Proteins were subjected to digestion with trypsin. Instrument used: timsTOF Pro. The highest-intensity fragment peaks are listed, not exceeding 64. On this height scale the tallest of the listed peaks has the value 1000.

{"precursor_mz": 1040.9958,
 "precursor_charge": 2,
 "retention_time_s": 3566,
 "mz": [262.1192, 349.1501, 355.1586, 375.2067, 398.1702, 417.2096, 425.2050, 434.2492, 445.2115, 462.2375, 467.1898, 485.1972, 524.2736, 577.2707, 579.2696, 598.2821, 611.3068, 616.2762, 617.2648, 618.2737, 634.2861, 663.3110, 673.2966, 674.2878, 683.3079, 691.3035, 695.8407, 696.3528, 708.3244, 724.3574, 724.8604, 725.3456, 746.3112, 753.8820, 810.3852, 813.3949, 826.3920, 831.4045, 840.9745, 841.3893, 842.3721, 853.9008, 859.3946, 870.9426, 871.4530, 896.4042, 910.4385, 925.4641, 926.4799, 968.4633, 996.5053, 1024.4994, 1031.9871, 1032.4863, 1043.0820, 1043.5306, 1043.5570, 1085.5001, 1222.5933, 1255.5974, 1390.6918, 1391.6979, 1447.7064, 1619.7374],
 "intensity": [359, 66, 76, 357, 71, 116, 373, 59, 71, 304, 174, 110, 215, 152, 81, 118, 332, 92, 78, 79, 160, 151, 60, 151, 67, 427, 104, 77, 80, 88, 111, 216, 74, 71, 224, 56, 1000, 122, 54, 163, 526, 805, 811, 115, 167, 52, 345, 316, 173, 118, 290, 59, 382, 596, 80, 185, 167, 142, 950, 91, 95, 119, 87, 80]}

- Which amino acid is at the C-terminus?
  Lysine, written K.

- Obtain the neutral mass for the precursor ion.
  It is 2079.977 Da, since (m/z − 1.00728) × 2 gives that value.

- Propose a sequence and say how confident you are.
  FNISN[+0.9840]GGPAPEAVTNSVYDK, probability 0.98

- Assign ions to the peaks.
  * 262.1192 = b2
* 375.2067 = b3
* 425.2050 = y3
* 445.2115 = b4-NH3
* 462.2375 = b4
* 524.2736 = y4
* 577.2707 = b5
* 611.3068 = y5
* 616.2762 = b6-H2O
* 617.2648 = b6-NH3
* 634.2861 = b6
* 663.3110 = a7
* 673.2966 = b7-H2O
* 674.2878 = b7-NH3
* 691.3035 = b7
* 695.8407 = y13++
* 708.3244 = y6-NH3
* 724.3574 = y14++
* 724.8604 = y14++ iso1
* 725.3456 = y6
* 810.3852 = y16++
* 826.3920 = y7
* 831.4045 = a9
* 841.3893 = b9-H2O
* 842.3721 = b9-NH3
* 853.9008 = y17++
* 859.3946 = b9
* 910.4385 = y18++
* 925.4641 = y8
* 996.5053 = y9
* 1031.9871 = precursor-H2O++
* 1032.4863 = precursor-NH3++
* 1085.5001 = b11
* 1222.5933 = y11
* 1255.5974 = b13
* 1390.6918 = y13
* 1391.6979 = y13 iso1
* 1447.7064 = y14
* 1619.7374 = y16

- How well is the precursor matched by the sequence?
  Expected m/z 1040.9947; deviation +1.0 ppm.